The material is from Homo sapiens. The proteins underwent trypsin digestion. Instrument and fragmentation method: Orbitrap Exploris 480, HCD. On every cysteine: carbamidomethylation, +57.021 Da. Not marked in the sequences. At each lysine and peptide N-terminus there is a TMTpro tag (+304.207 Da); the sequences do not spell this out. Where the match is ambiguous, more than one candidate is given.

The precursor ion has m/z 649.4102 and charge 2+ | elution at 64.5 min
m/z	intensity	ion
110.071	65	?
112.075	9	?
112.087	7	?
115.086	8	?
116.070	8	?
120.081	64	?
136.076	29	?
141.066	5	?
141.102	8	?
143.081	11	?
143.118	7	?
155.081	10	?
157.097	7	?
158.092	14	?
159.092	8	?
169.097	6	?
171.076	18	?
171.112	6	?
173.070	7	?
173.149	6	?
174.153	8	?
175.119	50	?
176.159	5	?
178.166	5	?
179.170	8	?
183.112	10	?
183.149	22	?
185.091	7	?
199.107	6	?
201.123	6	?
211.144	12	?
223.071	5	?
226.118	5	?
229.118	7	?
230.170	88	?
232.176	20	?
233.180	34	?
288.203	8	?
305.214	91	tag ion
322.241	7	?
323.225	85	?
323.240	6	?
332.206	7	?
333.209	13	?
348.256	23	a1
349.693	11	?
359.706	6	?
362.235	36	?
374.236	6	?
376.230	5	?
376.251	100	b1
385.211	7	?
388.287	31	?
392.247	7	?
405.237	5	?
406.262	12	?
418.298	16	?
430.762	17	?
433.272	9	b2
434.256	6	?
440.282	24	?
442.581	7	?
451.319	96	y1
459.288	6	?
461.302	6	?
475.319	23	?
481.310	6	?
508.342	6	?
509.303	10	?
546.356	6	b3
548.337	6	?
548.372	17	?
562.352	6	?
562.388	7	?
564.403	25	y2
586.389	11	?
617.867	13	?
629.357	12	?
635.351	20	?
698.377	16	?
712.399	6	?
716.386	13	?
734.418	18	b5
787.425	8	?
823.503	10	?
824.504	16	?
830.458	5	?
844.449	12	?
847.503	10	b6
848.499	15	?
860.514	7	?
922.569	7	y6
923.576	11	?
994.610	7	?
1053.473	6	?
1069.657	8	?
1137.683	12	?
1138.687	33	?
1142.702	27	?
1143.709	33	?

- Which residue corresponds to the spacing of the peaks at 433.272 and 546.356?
  A residue mass of 113.084, that of leucine or isoleucine (L/I), matches the observed gap of 113.084.

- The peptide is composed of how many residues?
  Number of residues: 7.

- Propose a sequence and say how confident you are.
  AGLGMLK
Match probability: 90%

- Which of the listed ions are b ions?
  b1, b2, b3, b5 and b6.

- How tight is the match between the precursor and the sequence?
  Error -2.0 ppm vs. calculated m/z 649.4115.

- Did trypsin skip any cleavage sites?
  No missed cleavages.

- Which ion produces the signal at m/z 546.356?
  You are looking at b3 at m/z 546.356, which corresponds to the first 3 residues (AGL), charge 1+.